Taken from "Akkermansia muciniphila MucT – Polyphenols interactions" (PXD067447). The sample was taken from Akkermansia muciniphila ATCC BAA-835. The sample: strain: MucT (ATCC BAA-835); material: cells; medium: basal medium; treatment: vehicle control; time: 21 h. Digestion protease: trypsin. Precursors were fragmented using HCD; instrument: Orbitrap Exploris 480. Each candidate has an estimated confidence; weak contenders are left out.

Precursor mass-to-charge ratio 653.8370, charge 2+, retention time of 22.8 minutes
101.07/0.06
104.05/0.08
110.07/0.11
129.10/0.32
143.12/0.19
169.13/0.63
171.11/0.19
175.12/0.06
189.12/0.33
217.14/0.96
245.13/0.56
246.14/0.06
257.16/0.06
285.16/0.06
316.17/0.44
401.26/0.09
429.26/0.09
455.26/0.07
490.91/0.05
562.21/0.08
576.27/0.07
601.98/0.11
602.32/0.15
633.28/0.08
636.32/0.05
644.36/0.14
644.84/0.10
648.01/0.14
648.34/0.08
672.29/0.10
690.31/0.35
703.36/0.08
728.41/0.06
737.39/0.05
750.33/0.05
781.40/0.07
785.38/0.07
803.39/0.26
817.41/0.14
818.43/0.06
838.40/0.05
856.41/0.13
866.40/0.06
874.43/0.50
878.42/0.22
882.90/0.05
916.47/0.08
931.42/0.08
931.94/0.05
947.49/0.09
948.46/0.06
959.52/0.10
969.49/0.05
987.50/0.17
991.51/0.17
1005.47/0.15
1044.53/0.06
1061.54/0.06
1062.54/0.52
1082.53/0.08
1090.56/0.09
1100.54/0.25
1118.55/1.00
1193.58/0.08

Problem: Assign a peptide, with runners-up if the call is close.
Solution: LMALKSSTDGGGLG, almost certain, 99%

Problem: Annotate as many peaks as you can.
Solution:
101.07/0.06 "?"
104.05/0.08 "imm. M"
110.07/0.11 "?"
129.10/0.32 "?"
143.12/0.19 "?"
169.13/0.63 "?"
171.11/0.19 "y2-H2O"
175.12/0.06 "?"
189.12/0.33 "y2"
217.14/0.96 "a2"
245.13/0.56 "b2"
246.14/0.06 "?"
257.16/0.06 "?"
285.16/0.06 "y4-H2O"
316.17/0.44 "b3"
401.26/0.09 "a4"
429.26/0.09 "b4"
455.26/0.07 "?"
490.91/0.05 "?"
562.21/0.08 "?"
576.27/0.07 "y7"
601.98/0.11 "?"
602.32/0.15 "?"
633.28/0.08 "?"
636.32/0.05 "?"
644.36/0.14 "?"
644.84/0.10 "precursor-H2O^2"
648.01/0.14 "?"
648.34/0.08 "?"
672.29/0.10 "?"
690.31/0.35 "?"
703.36/0.08 "?"
728.41/0.06 "?"
737.39/0.05 "?"
750.33/0.05 "y9"
781.40/0.07 "?"
785.38/0.07 "?"
803.39/0.26 "?"
817.41/0.14 "?"
818.43/0.06 "?"
838.40/0.05 "?"
856.41/0.13 "?"
866.40/0.06 "?"
874.43/0.50 "?"
878.42/0.22 "y10"
882.90/0.05 "?"
916.47/0.08 "?"
931.42/0.08 "?"
931.94/0.05 "?"
947.49/0.09 "b9"
948.46/0.06 "?"
959.52/0.10 "?"
969.49/0.05 "?"
987.50/0.17 "?"
991.51/0.17 "y11"
1005.47/0.15 "?"
1044.53/0.06 "y12-H2O"
1061.54/0.06 "b11"
1062.54/0.52 "y12"
1082.53/0.08 "?"
1090.56/0.09 "a12"
1100.54/0.25 "b12-H2O"
1118.55/1.00 "b12"
1193.58/0.08 "y13"

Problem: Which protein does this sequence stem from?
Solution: Uncharacterized protein (Amuc_0606, B2UPG6), residues 87 to 100.